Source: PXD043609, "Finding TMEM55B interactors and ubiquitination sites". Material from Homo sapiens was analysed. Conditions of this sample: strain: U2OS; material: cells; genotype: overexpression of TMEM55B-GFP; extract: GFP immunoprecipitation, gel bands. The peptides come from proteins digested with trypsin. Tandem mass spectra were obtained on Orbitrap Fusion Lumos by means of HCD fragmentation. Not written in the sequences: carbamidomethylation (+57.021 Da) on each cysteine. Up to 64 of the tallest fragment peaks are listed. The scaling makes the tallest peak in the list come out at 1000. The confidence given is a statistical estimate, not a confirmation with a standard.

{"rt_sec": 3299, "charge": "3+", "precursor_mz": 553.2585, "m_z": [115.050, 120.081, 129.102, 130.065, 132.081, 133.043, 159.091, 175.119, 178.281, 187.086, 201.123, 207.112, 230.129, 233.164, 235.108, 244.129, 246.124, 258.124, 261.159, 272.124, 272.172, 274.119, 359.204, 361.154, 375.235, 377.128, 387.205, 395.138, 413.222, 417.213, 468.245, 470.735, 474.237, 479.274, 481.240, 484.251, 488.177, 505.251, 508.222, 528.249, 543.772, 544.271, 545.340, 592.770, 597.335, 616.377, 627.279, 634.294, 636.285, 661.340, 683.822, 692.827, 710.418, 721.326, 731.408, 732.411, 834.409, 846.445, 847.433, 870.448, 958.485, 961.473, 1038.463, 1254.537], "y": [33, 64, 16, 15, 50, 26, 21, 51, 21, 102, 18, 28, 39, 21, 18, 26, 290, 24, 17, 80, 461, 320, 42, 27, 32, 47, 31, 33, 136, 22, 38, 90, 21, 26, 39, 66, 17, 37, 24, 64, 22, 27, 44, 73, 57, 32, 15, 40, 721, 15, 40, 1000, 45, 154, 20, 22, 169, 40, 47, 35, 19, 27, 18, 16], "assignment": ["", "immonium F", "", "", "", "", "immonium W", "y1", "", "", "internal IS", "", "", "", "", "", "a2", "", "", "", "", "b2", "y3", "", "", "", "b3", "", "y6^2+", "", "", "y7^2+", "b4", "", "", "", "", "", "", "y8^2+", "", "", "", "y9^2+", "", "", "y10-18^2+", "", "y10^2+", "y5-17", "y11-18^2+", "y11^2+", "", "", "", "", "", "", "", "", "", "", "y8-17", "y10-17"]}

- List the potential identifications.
    SWISEDDFYRPSR - high

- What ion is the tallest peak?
  The annotation at m/z 692.827 is y11^2+, which stands for the last 11 residues (ISEDDFYRPSR), charge 2+.

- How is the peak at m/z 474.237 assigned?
  The peak at m/z 474.237 is the ion b4, which here means the first 4 residues (SWIS), charge 1+.

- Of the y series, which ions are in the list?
  y1, y3, y6, y7, y8, y9, y10 and y11.

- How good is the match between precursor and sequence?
  Compared with the calculated m/z (553.2584), the error amounts to +0.3 ppm.